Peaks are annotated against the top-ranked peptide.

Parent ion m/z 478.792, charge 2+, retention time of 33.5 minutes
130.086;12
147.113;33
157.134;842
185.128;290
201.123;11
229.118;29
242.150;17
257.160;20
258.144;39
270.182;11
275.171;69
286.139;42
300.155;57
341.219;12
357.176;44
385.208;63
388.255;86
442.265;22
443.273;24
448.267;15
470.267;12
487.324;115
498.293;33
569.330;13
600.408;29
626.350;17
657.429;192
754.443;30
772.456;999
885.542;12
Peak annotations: {"147.113": "y1", "275.171": "y2", "388.255": "y3", "487.324": "y4", "600.408": "y5", "657.429": "y6", "772.456": "y7", "885.542": "y8", "443.273": "y8++", "185.128": "b2", "300.155": "b3", "357.176": "b4", "569.330": "b6", "130.086": "y1-NH3", "257.160": "y2-H2O", "258.144": "y2-NH3", "754.443": "y7-H2O", "157.134": "a2", "201.123": "internal-ID-CO", "229.118": "internal-ID", "242.150": "internal-IQ", "270.182": "internal-GIV", "286.139": "internal-IDG", "341.219": "internal-VIQ", "385.208": "internal-DGIV"}
Suggested sequence: AIDGIVIQK, probability 99%
PTMs: none
Molecular formula: C43H77N11O13
Precursor neutral mass: 955.569 Da
Order not fixed by the main ion series: none

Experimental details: Recorded for this sample: run type: standard. Fragmentation was done with HCD. Source: synthetic peptides.